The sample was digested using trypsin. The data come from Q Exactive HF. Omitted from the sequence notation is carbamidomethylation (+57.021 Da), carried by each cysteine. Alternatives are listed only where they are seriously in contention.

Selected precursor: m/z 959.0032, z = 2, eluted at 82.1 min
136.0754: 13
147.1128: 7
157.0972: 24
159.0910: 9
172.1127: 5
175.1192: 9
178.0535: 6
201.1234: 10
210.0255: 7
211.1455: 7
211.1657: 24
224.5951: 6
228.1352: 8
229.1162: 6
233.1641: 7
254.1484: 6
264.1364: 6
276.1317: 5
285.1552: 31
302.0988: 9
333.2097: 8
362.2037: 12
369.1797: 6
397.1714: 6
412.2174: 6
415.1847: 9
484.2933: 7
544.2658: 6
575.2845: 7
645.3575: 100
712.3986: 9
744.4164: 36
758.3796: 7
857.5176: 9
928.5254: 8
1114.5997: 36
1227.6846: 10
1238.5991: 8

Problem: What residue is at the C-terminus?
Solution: K, that is, lysine.

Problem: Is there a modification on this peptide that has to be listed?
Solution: No.

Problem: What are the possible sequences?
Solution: LDGEFQLDAAIVPSVGASK (firm, 99%)

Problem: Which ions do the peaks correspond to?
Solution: 147.1128: y1, 157.0972: int. VG, 201.1234: a2, 228.1352: int. VGA, 229.1162: b2, 302.0988: int. DGE, 362.2037: y4, 397.1714: b4-H2O, 412.2174: int. PSVGA, 415.1847: b4, 645.3575: y7, 744.4164: y8, 857.5176: y9, 1114.5997: y12, 1227.6846: y13